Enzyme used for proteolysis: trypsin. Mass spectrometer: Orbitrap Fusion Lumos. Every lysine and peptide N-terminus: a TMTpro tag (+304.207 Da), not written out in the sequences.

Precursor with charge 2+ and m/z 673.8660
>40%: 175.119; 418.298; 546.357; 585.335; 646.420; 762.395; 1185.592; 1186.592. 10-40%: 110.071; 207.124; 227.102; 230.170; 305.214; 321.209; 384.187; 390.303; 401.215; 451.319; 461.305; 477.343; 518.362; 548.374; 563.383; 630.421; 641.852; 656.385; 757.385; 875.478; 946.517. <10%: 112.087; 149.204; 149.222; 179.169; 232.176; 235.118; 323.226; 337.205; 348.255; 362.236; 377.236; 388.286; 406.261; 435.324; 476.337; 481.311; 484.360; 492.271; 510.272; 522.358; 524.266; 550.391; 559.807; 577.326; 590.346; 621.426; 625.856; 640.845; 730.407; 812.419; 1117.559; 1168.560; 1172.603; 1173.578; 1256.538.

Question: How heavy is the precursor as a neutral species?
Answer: Take the m/z, subtract 1.00728, multiply what remains by 2, and you get 1345.717 Da.

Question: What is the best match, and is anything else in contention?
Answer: GVEGDLAPER (confident)

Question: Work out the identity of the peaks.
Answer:
m/z 112.087: imm. R-NH3
m/z 175.119: y1
m/z 305.214: intact tag
m/z 362.236: b1
m/z 384.187: y3-NH3
m/z 401.215: y3
m/z 461.305: b2
m/z 585.335: y5
m/z 590.346: b3
m/z 757.385: y7
m/z 762.395: b5
m/z 875.478: b6
m/z 946.517: b7
m/z 1172.603: b9